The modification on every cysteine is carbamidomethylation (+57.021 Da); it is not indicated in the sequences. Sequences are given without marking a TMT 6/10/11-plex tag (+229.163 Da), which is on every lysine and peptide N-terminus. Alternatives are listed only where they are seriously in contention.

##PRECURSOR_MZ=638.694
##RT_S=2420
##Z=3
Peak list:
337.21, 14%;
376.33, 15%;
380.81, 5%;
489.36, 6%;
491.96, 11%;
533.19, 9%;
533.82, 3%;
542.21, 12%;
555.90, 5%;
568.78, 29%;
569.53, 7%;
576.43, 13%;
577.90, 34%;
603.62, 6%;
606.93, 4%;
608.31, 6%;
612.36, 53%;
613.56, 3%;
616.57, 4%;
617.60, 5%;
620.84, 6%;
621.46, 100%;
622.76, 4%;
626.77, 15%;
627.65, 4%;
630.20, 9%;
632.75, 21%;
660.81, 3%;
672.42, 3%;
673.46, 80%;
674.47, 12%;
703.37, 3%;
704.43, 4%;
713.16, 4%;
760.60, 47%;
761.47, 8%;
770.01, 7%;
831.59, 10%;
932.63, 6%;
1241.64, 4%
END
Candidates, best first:
- LQHGSTETASPSIK (very high)
Calculated monoisotopic mass: 1913.0624 Da
Explained intensity: 86%
Protein: Neuron navigator 1 (NAV1, Q8NEY1)
Taxon: Homo sapiens
Neutral mass: 1913.060 Da
Fragment annotation: y4^2 = 337.21 | y1 = 376.33 | y5^2 = 380.81 | y2 = 489.36 | b7^2 = 491.96 | b8-H2O^2 = 533.19 | b8^2 = 542.21 | b9-H2O^2 = 568.78 | y3 = 576.43 | b9^2 = 577.90 | b3 = 608.31 | b10-H2O^2 = 612.36 | y10-H2O^2 = 616.57 | b10^2 = 621.46 | p-H2O^3 = 632.75 | y4 = 673.46 | y4 iso1 = 674.47 | b12-H2O^2 = 704.43 | y5 = 760.60 | y5 iso1 = 761.47 | b13^2 = 770.01 | y6 = 831.59 | y7 = 932.63 | b10 = 1241.64

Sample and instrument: Sample origin: Homo sapiens. Experimental condition: fraction: 5. Enzyme used for proteolysis: trypsin. Fragmentation: CID; instrument: Orbitrap Fusion Lumos. Fragment masses are of low resolution, good to about 0.5 m/z.